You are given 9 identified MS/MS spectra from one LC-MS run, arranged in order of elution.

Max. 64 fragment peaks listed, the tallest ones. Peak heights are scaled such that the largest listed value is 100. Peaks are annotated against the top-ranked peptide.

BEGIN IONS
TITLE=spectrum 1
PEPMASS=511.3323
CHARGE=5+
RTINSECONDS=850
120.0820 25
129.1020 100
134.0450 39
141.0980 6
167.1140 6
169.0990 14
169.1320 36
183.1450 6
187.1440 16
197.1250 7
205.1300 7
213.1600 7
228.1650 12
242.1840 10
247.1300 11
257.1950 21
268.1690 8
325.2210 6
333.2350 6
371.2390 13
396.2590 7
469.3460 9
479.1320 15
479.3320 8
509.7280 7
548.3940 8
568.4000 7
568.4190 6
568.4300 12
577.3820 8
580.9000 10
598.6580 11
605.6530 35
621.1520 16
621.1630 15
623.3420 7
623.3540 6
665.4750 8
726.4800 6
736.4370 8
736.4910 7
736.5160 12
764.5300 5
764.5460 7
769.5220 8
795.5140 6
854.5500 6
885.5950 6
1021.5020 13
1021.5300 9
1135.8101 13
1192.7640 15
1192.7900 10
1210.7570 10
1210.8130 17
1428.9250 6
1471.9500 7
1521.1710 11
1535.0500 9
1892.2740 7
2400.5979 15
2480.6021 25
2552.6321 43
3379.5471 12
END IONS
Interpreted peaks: y1 +D = 134.05, y2 +L = 247.13, y5 +KFT = 623.34, y6 +L = 736.44, y21++ = 1192.79, y21+++ = 795.51, b2 +AP = 169.10, b3 +V = 268.17, b4 +K = 396.26, b7 +KLV = 736.52, b21+++ = 769.52, imm. F = 120.08
Plausible peptides:
* APVKKLVVKGGKKKKQVLKFTLD | 90%
Theoretical neutral mass: 2551.6305 Da | Precursor mass error: -2.1 ppm | Bonds covered: 8 of 22 | Neutral mass: 2551.625 Da

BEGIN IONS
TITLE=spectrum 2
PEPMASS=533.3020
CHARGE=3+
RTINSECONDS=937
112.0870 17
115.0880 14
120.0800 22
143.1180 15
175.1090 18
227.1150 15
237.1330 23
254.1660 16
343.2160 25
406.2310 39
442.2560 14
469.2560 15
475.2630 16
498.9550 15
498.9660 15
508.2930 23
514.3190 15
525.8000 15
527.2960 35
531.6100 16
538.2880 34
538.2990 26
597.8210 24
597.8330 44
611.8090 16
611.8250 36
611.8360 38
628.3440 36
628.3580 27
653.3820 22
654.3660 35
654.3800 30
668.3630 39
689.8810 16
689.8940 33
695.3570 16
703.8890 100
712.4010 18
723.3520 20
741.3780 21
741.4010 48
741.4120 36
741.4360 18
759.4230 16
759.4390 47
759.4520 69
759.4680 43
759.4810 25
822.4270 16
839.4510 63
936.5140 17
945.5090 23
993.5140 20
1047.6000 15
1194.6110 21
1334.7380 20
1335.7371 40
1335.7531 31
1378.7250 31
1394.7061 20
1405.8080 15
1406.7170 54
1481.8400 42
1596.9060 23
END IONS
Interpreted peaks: y2 +VG = 175.11, y7 = 759.45, y9 +GE = 945.51, y12++ +PGR = 628.34, b6 = 653.38, b8 +GE = 839.45, b9 +P = 936.51, b13++ = 712.40, y14-NH3++ = 741.40, b8-NH3 = 822.43, b10-NH3++ = 538.29, b11-NH3++ = 611.83, b12-H2O = 1334.74, b12-NH3 = 1335.74, b12-NH3++ = 668.36, b13-H2O = 1405.81, b13-NH3++ = 703.89, precursor-H2O+++ = 527.30, imm. R-NH3 = 112.09, imm. F = 120.08, b12-H2O 13C = 1335.75
Plausible peptides:
* VSRPGRGEPRFIAVG | 90%
Theoretical neutral mass: 1596.8849 Da | Precursor mass error: -0.4 ppm | Bonds covered: 5 of 14 | Neutral mass: 1596.884 Da

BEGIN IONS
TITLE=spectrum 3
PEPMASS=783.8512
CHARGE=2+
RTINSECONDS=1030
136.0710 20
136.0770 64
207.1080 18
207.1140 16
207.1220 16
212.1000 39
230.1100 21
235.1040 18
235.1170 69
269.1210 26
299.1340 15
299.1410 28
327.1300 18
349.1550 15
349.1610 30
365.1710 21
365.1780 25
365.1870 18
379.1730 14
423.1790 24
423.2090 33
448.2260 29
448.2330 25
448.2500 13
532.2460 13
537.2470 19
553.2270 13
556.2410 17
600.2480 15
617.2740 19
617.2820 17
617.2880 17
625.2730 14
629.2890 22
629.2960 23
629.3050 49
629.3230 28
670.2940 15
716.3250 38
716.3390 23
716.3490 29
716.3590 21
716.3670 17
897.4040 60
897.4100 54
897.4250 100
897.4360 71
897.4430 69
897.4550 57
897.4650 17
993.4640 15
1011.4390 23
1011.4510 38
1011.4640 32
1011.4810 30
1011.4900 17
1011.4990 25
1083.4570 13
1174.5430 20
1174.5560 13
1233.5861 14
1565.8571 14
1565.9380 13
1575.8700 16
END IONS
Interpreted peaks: y4 = 532.25, y5 +P = 629.31, y8 +PGN = 897.43, y9 +N = 1011.46, y10 +Y = 1174.54, b3 +ASA = 230.11, b5 +YY = 556.24, b6 +N = 670.29, b3-H2O = 212.10, int. NPH = 349.16, int. PHNV = 448.23, int. PGNPHN = 617.28, imm. Y = 136.08
Plausible peptides:
* ASAYYNPGNPHNVY | 90%
Theoretical neutral mass: 1565.6899 Da | Precursor mass error: -1.3 ppm | Bonds covered: 6 of 13 | Neutral mass: 1565.688 Da

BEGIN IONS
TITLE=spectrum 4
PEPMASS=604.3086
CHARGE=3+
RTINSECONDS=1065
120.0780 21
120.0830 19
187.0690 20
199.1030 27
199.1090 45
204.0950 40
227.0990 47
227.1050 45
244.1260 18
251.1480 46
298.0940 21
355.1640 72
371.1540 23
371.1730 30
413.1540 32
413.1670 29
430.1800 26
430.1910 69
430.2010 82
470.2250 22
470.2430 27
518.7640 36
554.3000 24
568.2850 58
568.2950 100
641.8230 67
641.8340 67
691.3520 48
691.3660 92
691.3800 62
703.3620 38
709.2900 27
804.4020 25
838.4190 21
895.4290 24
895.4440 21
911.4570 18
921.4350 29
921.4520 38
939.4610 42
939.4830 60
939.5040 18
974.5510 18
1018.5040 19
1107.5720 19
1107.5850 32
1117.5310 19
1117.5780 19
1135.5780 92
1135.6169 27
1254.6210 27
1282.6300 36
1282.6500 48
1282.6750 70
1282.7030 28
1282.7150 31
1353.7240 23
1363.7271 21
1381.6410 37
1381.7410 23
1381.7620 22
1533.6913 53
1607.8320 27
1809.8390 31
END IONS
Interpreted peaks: y2 +QG = 204.10, y4 +PE = 430.19, b2 +LH = 251.15, b8 = 838.42, b9 +T = 939.46, b9++ = 470.24, b10++ +P = 518.76, b11 +V = 1135.58, b11++ = 568.30, b12 +F = 1282.65, b12++ = 641.83, b13 +V = 1381.74, b13++ = 691.37, b15 +PE = 1607.83, b15++ = 804.40, y2-NH3 = 187.07, y4-NH3 = 413.17, b9-H2O = 921.45, b10-H2O = 1018.50, b11-H2O = 1117.58, b13-H2O = 1363.73, a11 = 1107.59, a13 = 1353.72, int. DRSA = 430.20, imm. F = 120.08
Plausible peptides:
* LHTDRSAGTPVFVPEQG | 99%
Theoretical neutral mass: 1809.9010 Da | Precursor mass error: +1.7 ppm | Bonds covered: 8 of 16 | Neutral mass: 1809.904 Da

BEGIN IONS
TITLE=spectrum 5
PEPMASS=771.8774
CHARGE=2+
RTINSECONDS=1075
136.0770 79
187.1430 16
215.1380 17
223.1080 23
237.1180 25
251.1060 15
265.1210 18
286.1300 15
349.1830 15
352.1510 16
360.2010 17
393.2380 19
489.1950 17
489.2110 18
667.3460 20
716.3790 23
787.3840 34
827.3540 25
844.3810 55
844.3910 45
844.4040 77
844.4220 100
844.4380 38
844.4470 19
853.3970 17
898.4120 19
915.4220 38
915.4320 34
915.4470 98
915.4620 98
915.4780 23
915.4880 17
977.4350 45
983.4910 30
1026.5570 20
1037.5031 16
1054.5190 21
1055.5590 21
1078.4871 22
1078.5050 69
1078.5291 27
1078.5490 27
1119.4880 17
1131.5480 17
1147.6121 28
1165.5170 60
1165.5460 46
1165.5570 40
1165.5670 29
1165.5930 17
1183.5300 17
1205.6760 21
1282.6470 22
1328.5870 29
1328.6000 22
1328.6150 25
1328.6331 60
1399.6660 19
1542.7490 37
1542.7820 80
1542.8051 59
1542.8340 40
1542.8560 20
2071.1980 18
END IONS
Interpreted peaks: y5 = 489.21, y8 +ARA = 787.38, y9 +G = 844.40, y10 +A = 915.45, y11 +Y = 1078.51, y12 +S = 1165.55, y13 +Y = 1328.60, b2 +IT = 215.14, b9 = 983.49, b10 +A = 1054.52, y10-NH3 = 898.41, b10-NH3 = 1037.50, a2 = 187.14, int. TYS = 352.15, imm. Y = 136.08
Plausible peptides:
* ITYSYAGARAPMGQG | 90%
Theoretical neutral mass: 1541.7297 Da | Precursor mass error: +6.9 ppm | Bonds covered: 8 of 14 | Neutral mass: 1541.740 Da

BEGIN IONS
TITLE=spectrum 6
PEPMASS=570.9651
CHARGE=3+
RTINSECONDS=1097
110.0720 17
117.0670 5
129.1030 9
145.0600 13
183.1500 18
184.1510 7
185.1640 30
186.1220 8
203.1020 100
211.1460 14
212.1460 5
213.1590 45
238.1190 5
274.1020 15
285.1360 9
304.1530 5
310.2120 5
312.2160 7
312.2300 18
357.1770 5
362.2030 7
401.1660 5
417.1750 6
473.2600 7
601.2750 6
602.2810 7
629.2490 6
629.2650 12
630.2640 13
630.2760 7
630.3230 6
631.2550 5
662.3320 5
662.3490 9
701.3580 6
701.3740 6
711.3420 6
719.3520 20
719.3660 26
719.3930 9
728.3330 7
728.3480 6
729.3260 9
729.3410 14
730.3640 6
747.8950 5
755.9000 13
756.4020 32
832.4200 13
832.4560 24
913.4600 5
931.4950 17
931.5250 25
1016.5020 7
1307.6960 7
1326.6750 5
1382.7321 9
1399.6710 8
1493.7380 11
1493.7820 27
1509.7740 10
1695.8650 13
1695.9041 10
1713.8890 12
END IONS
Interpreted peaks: y2 +PS = 203.10, y14++ = 719.39, b2 +SG = 145.06, b3 +E = 274.10, b6 +AFH = 629.27, b7 +V = 728.33, b13++ = 662.35, a2 = 117.07, int. PIV = 310.21, imm. H = 110.07
Plausible peptides:
* SGEAFHVGKTPIVGQPS | 90%
Theoretical neutral mass: 1709.8737 Da | Precursor mass error: -0.1 ppm | Bonds covered: 6 of 16 | Neutral mass: 1709.873 Da

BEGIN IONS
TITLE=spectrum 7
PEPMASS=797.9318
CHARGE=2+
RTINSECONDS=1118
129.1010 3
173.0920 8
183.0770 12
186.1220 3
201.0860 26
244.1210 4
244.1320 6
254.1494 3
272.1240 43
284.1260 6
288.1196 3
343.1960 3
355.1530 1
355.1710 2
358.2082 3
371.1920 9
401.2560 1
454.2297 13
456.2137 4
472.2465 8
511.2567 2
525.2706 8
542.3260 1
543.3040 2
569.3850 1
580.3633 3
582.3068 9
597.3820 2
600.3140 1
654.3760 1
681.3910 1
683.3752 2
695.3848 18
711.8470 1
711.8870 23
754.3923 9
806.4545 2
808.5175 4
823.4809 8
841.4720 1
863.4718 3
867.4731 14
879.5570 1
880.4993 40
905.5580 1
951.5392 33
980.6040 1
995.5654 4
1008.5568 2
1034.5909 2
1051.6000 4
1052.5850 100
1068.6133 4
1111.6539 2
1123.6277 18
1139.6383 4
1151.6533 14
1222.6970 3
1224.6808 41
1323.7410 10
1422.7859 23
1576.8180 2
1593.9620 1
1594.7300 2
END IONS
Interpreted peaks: y2 +PG = 173.09, y3 +D = 288.12, y5 +PA = 456.21, y8 +ARA = 754.39, y9 +L = 867.47, y10 +K = 995.57, y11 +G = 1052.59, y12 +A = 1123.63, y13 +T = 1224.68, y14 +V = 1323.74, b2 +[+42.0106]-SA = 201.09, b3 +A = 272.12, b4 +V = 371.19, b5 +T = 472.25, b9 = 841.47, b11 +AR = 1068.61, b12 +A = 1139.64, b14++ +PA = 654.38, b15 +D = 1422.79, b15++ = 711.89, y11-H2O = 1034.59, b2-H2O = 183.08, b5-H2O = 454.23, b6-H2O = 525.27, b9-H2O = 823.48, b11-NH3 = 1051.60, a3 = 244.13, a4 = 343.20, a12 = 1111.65, int. GK = 186.12, int. PAD = 284.13, int. TAGK = 358.21
Plausible peptides:
* [+42.0106]-SAAVTAGKLARAPADPG | 99%
Theoretical neutral mass: 1593.8475 Da | Precursor mass error: +1.0 ppm | Bonds covered: 12 of 16 | Neutral mass: 1593.849 Da

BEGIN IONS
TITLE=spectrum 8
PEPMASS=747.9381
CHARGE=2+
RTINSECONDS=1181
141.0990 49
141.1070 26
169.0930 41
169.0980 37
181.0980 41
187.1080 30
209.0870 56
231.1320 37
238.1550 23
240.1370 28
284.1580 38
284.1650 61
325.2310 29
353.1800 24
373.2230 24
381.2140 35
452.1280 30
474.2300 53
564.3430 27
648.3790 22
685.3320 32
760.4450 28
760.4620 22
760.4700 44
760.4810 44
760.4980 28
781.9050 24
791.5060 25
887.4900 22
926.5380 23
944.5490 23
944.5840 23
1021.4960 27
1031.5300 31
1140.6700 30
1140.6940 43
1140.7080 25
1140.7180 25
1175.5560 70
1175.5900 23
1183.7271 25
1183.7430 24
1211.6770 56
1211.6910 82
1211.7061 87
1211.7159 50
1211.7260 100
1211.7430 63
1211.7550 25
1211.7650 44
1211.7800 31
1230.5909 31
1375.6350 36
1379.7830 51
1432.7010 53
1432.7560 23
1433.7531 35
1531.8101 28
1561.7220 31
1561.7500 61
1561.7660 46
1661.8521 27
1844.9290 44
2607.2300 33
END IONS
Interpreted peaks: y2 +AP = 187.11, y3 +P = 284.16, b6 = 564.34, b8 +PV = 760.47, b10 +PS = 944.55, b12 +PV = 1140.67, b13 +A = 1211.72, b15 +PA = 1379.78, b10-H2O = 926.54
Plausible peptides:
* KPVPAAPVPSPVAPAP | 90%
Theoretical neutral mass: 1493.8606 Da | Precursor mass error: +0.7 ppm | Bonds covered: 7 of 15 | Neutral mass: 1493.862 Da

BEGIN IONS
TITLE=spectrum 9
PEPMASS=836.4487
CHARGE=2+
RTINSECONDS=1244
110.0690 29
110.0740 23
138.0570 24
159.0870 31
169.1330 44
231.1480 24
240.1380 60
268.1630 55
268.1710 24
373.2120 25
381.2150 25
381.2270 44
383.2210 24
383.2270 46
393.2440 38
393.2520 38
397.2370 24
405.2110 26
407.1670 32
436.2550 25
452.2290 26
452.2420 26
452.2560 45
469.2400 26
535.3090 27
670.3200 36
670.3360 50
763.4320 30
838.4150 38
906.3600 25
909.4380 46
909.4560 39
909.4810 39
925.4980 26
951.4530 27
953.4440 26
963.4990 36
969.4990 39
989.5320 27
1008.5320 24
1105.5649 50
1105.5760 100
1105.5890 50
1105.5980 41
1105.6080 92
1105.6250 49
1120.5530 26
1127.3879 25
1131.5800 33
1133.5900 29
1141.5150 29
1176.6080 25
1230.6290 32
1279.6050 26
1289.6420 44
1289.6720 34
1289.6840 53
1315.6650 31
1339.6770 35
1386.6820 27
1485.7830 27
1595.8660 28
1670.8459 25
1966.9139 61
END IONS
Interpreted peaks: y4 = 383.23, y8 = 763.43, b6 = 670.34, b8 +PA = 838.42, b9 +A = 909.46, b11 +PV = 1105.59, b13 +PS = 1289.67, b15 +PV = 1485.78, y3-H2O = 268.16, y5-H2O = 452.26
Plausible peptides:
* SEEKPVPAAPVPSPVAP | 90%
Theoretical neutral mass: 1670.8879 Da | Precursor mass error: -3.0 ppm | Bonds covered: 6 of 16 | Neutral mass: 1670.883 Da

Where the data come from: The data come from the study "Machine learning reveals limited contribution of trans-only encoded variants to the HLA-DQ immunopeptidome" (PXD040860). The sample was obtained from Homo sapiens. The peptides were not produced by a protease digestion step. Analysis was carried out on TripleTOF 5600.